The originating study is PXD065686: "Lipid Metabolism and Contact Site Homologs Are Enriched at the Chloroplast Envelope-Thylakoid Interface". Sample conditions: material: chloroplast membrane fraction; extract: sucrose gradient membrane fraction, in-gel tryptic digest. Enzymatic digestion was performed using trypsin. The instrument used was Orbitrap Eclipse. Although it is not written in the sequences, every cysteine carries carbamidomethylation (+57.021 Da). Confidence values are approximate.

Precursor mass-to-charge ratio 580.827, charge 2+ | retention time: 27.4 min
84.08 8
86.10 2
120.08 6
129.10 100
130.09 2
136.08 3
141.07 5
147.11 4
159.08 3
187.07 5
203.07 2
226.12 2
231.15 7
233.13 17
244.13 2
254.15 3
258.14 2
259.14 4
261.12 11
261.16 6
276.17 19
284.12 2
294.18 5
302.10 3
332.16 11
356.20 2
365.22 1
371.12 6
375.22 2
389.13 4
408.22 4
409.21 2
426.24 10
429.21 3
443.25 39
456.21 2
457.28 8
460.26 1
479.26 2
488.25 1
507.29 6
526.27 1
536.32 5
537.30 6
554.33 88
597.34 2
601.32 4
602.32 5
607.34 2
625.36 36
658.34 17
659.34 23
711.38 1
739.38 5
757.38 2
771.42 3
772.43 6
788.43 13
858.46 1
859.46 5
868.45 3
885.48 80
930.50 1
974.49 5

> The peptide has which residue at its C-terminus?
Lysine, K.

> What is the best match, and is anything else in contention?
FKPYAPPVNK (prob. 99%)

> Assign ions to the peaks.
129.10 = y1-18 | 554.33 = y5 | 885.48 = y8 | 443.25 = y8^2 | 625.36 = y6 | 276.17 = b2 | 233.13 = internal PY-28 | 788.43 = y7 | 261.12 = internal PY | 332.16 = internal PYA | 457.28 = y4 | 84.08 = K-17 immonium | 120.08 = F immonium | 537.30 = y5-17 | 261.16 = y2 | 507.29 = y9^2 | 294.18 = internal PPV | 147.11 = y1 | 259.14 = b2-17 | 408.22 = internal PPVN | 429.21 = internal PYAP | 868.45 = y8-17 | 136.08 = Y immonium | 130.09 = y1-17 | 244.13 = y2-17 | 356.20 = b3-17 | 365.22 = internal APPV | 460.26 = internal KPYA | 526.27 = internal PYAPP
Another precursor seems to contribute: ADDSIGPEVEK (2+), giving 187.07 = b2 | 302.10 = b3 | 375.22 = y3 | 389.13 = b4 | 601.32 = y5 | 658.34 = y6 | 771.42 = y7 | 858.46 = y8